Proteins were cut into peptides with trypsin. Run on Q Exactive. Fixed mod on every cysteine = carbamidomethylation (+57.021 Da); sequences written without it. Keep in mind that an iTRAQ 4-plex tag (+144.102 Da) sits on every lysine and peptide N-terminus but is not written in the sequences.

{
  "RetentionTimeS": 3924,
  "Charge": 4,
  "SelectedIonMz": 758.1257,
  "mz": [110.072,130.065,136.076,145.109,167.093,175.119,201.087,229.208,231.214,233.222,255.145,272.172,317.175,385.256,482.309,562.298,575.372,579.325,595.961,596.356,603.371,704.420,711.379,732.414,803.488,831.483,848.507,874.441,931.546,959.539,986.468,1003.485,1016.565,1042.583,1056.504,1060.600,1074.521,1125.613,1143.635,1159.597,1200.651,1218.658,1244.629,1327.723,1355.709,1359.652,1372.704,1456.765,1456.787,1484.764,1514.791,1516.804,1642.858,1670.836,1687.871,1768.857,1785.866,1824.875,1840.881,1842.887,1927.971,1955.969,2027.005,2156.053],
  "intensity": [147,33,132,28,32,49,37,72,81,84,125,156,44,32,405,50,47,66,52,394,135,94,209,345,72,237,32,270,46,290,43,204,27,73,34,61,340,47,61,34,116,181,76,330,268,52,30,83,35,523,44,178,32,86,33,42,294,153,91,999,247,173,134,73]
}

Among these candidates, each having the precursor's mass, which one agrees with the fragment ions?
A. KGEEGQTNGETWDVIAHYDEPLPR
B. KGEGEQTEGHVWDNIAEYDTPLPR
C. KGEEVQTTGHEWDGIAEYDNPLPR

C fits best. The counts of b and y ions that match are 7 for A, 5 for B and 25 for C.

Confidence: almost certain, 99%
Annotated peaks:
175.119	y1+ +R
272.172	y2+ +P
385.256	y3+ +L
482.309	y4+ +P
596.356	y5+ +N
711.379	y6+ +D
874.441	y7+ +Y
1003.485	y8+ +E
1074.521	y9+ +A
1244.629	y11+ +GI
1359.652	y12+ +D
603.371	b3+ +KGE
732.414	b4+ +E
831.483	b5+ +V
959.539	b6+ +Q
1218.658	b9+ +TTG
1355.709	b10+ +H
1484.764	b11+ +E
1670.836	b12+ +W
1785.866	b13+ +D
595.961	b13+++
1842.887	b14+ +G
1955.969	b15+ +I
2027.005	b16+ +A
2156.053	b17+ +E
255.145	y2-NH3+
579.325	y5-NH3+
1056.504	y9-H2O+
1042.583	b7-H2O+
1143.635	b8-H2O+
1200.651	b9-H2O+
1824.875	b14-H2O+
575.372	a3+
704.420	a4+
803.488	a5+
931.546	a6+
1327.723	a10+
1456.765	a11+
1927.971	a15+
201.087	internal-AE
110.072	imm(H)
136.076	imm(Y)
145.109	whole tag